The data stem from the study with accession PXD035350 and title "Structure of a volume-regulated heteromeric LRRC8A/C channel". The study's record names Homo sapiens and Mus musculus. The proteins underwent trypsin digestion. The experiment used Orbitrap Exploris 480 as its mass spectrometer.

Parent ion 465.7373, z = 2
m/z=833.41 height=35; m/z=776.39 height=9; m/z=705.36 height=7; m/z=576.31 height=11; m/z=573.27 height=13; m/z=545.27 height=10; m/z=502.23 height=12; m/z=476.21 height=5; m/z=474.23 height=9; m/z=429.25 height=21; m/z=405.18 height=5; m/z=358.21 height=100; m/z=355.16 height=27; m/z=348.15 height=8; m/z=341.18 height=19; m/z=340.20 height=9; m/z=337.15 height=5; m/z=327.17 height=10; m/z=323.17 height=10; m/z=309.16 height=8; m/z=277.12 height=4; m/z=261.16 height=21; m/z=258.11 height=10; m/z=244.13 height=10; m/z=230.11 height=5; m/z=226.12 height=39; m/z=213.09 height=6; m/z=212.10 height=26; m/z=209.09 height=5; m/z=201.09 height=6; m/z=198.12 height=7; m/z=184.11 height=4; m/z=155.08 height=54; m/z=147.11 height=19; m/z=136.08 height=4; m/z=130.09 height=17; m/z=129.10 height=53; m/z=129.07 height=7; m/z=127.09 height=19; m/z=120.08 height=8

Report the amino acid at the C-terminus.
Lysine, K.

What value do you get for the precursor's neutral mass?
929.460 Da, found by subtracting 1.00728 from the m/z and multiplying the difference by 2.

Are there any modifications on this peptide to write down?
No modifications to list.

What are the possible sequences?
PGAEFAPNK, probability 0.99

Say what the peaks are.
358.21 = y3, 155.08 = b2, 129.10 = y1-H2O, 226.12 = b3, 833.41 = y8, 355.16 = b4, 212.10 = internal-PN, 261.16 = y2, 429.25 = y4, 341.18 = y3-NH3, 147.11 = y1, 127.09 = a2, 130.09 = y1-NH3, 573.27 = b6, 502.23 = b5, 576.31 = y5, 244.13 = y2-NH3, 545.27 = a6, 258.11 = internal-GAE, 327.17 = a4, 340.20 = y3-H2O, 776.39 = y7, 474.23 = a5, 120.08 = Imm-F, 348.15 = internal-AEF, 129.07 = internal-GA, 198.12 = a3, 705.36 = y6, 201.09 = internal-AE, 405.18 = internal-GAEF, 337.15 = b4-H2O, 184.11 = internal-PN-CO, 277.12 = internal-EF

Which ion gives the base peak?
m/z 358.21 = y3; the last 3 residues (PNK), charge 1+.

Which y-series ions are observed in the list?
y1, y2, y3, y4, y5, y6, y7 and y8.